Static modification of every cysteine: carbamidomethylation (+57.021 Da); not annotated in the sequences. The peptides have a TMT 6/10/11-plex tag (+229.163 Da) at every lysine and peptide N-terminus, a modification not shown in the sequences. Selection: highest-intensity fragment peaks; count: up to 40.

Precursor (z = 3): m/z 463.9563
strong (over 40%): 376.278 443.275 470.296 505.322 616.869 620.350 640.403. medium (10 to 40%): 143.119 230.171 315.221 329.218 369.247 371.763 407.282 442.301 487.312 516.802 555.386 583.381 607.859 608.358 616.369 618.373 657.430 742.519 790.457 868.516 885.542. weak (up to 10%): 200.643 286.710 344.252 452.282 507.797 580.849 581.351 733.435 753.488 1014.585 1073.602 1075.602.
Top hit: RTLGIDEK - 99%
Modifications: only the fixed ones | Elemental formula: C55[13C]8H110N14[15N]2O18 | Calculated monoisotopic mass: 1388.8393 Da | Explained intensity: 66% | Species: Desulfitobacterium hafniense | Precursor neutral mass: 1388.847 Da | Order not shown by the fragments: R1-L3
Annotation:
230.171,tag ion
329.218,b4^2
376.278,y1
443.275,b6^2
470.296,b2-NH3
487.312,y2-H2O
505.322,y2
507.797,b7^2
583.381,b3-NH3
620.350,y3
640.403,b4-NH3
657.430,b4
733.435,y4
753.488,b5-NH3
790.457,y5
868.516,b6-NH3
885.542,b6
1014.585,b7

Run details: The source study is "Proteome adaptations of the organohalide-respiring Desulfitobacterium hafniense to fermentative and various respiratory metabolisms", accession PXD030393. The material is from Desulfitobacterium hafniense DCB-2. Recorded for this sample: strain: DCB-2; material: cells; extract: OFF-Gel peptide fraction; fraction: 07. The sample was digested using trypsin. Instrument used: Orbitrap Fusion Lumos. Fragmentation used: HCD.